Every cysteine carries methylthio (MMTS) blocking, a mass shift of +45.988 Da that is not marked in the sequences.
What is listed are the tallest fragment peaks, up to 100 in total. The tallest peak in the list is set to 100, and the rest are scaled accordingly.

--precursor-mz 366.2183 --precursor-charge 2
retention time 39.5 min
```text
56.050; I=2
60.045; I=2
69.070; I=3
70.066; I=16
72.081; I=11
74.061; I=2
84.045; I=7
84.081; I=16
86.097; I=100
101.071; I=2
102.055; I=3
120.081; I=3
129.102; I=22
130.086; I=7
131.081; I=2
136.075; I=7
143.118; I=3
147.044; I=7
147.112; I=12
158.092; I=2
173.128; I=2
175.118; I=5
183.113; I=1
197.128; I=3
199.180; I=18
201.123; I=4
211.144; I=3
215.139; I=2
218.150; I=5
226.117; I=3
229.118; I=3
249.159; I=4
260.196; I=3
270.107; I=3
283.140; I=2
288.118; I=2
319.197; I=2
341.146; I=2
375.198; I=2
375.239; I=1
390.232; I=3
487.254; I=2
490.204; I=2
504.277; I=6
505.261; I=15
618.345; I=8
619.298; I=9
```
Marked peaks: 86.10 = imm. L/I | 129.10 = y1-H2O | 199.18 = a2 | 84.08 = imm. K-NH3 | 505.26 = y5 | 147.11 = y1 | 618.35 = y6 | 130.09 = y1-NH3 | 218.15 = y2 | 201.12 = y2-NH3 | 390.23 = y4 | 270.11 = int(DAT-H2O) | 229.12 = int(LD) | 319.20 = y3 | 288.12 = int(DAT) | 74.06 = imm. T | 487.25 = y5-H2O
Possible identities:
- LLDATAK 99%
Chemical formula: C32H58N8O11 | Theoretical neutral mass: 730.4225 Da | From protein: Trehalose-phosphatase (TPS2, P31688) | Location: 276-282 | Measured neutral mass: 730.422 Da | Residues whose order the peaks leave open: none

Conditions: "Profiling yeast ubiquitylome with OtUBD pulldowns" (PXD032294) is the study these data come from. Sampled organism(s): Saccharomyces cerevisiae. Protease for the digest: trypsin. Spectrometer: Q Exactive.